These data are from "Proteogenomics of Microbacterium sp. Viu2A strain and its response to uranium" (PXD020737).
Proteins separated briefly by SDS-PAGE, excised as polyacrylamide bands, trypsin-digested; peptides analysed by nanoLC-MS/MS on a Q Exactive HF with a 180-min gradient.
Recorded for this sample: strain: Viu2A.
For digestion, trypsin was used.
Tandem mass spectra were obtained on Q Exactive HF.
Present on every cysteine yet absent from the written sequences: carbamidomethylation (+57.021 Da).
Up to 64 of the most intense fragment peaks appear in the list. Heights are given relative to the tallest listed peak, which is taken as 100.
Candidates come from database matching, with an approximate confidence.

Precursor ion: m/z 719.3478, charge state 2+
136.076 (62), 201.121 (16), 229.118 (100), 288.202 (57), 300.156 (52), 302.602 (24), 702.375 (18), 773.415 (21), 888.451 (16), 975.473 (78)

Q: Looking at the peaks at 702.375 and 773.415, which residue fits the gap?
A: A gap of 71.040 fits alanine (A), residue mass 71.037.

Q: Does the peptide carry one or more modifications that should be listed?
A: No, none to report.

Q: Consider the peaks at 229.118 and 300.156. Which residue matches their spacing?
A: Gap of 71.038 observed, consistent with residue mass 71.037 for alanine (A).

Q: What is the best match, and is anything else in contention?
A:
* LDAYSDAAEVDLR, probability 0.99

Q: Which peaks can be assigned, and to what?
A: 229.118: b2, 975.473: y9, 136.076: imm Y, 288.202: y2, 300.156: b3, 773.415: y7, 702.375: y6, 201.121: a2

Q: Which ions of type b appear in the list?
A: b2 and b3.